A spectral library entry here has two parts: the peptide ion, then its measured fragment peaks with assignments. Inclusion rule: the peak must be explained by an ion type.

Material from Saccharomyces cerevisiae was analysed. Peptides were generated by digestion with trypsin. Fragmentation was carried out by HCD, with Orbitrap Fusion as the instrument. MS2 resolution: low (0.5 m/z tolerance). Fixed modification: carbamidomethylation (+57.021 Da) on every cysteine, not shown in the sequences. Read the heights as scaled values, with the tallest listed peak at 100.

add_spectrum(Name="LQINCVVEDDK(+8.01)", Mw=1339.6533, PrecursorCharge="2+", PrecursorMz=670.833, peaks=[(137.04, 45, "y1-H2O"), (155.09, 29, "y1"), (214.06, 16, "a2"), (225.04, 36, "b2-NH3"), (242.09, 100, "b2"), (270.08, 23, "y2"), (355.13, 10, "b3"), (385.05, 36, "y3"), (514.21, 24, "y4"), (613.23, 39, "y5"), (712.29, 15, "y6"), (872.38, 26, "y7"), (873.41, 11, "y7 iso1"), (986.40, 51, "y8"), (987.39, 27, "y8 iso1"), (1099.47, 66, "y9"), (1100.46, 40, "y9 iso1")])
Probability correct: 99%

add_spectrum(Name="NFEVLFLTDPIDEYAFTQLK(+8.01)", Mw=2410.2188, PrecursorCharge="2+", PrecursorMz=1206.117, peaks=[(119.99, 11, "F immonium"), (234.07, 21, "a2"), (245.06, 11, "b2-NH3"), (262.10, 86, "b2"), (268.10, 7, "y2"), (374.08, 9, "b3-NH3"), (378.23, 7, "y3-H2O"), (391.10, 100, "b3"), (392.13, 18, "b3 iso1"), (396.17, 8, "y3"), (472.16, 7, "b4-H2O"), (473.19, 22, "b4-NH3"), (474.22, 6, "b4-NH3 iso1"), (490.21, 64, "b4"), (491.16, 25, "b4 iso1"), (497.25, 25, "y4"), (575.26, 10, "a5"), (585.26, 8, "b5-H2O"), (586.21, 12, "b5-NH3"), (603.28, 42, "b5"), (604.22, 16, "b5 iso1"), (644.38, 19, "y5"), (715.38, 18, "y6"), (722.42, 7, "a6"), (733.31, 19, "b6-NH3"), (734.26, 8, "b6-NH3 iso1"), (750.29, 25, "b6"), (846.42, 9, "b7-NH3"), (878.40, 8, "y7"), (1007.50, 11, "y8"), (1122.45, 7, "y9"), (1332.67, 7, "y11"), (1333.58, 6, "y11 iso1")])
Probability correct: 99%

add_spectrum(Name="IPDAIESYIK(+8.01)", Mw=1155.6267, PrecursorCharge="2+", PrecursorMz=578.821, peaks=[(136.02, 16, "Y immonium"), (137.08, 17, "y1-H2O"), (155.06, 20, "y1"), (183.09, 7, "a2"), (211.10, 7, "b2"), (297.99, 6, "a3"), (326.25, 9, "b3"), (379.09, 9, "b4-H2O"), (518.23, 8, "y4"), (522.45, 100, "y9++"), (647.35, 12, "y5"), (760.44, 8, "y6"), (831.40, 14, "y7"), (871.37, 6, "b8-H2O"), (946.45, 16, "y8"), (1043.54, 15, "y9"), (1044.55, 9, "y9 iso1")])
Probability correct: 99%